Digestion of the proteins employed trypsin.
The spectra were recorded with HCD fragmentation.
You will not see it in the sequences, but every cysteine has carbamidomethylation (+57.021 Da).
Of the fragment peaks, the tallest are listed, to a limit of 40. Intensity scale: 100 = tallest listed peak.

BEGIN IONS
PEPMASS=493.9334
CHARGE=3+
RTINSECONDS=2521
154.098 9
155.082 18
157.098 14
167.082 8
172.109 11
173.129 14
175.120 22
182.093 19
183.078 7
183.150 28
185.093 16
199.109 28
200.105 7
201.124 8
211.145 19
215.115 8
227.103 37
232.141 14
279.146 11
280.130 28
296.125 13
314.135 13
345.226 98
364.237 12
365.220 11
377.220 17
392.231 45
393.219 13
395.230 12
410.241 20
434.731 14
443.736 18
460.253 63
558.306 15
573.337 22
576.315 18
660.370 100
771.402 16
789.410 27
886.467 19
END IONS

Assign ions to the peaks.
175.120 (y_1), 232.141 (y_2), 345.226 (y_3), 460.253 (y_4), 573.337 (y_5), 660.370 (y_6), 789.410 (y_7), 886.467 (y_8), 443.736 (y_8^2), 200.105 (b_2), 410.241 (b_4), 215.115 (y_2-NH3), 771.402 (y_7-H2O), 434.731 (y_8-H2O^2), 182.093 (b_2-H2O), 183.078 (b_2-NH3), 279.146 (b_3-H2O), 280.130 (b_3-NH3), 392.231 (b_4-H2O), 393.219 (b_4-NH3), 576.315 (b_6-H2O), 172.109 (a_2), 157.098 (PS-CO internal), 167.082 (PS-H2O internal), 173.129 (SL-CO internal), 183.150 (PL-CO internal), 185.093 (PS internal), 199.109 (PE-CO internal), 201.124 (SL internal), 211.145 (PL internal), 227.103 (PE internal), 296.125 (SPE-H2O internal), 314.135 (SPE internal), 395.230 (PLPS internal)

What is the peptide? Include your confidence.
QAPLPSPESLDLGR 0.99

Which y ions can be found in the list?
y1, y2, y3, y4, y5, y6, y7 and y8.

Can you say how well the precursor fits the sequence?
Theory gives m/z 493.9316; the error is then +3.7 ppm.

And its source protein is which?
Nuclear factor of activated T-cells, cytoplasmic 3 (NFATC3, Q12968), residues 1058 to 1071.

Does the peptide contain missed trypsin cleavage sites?
None.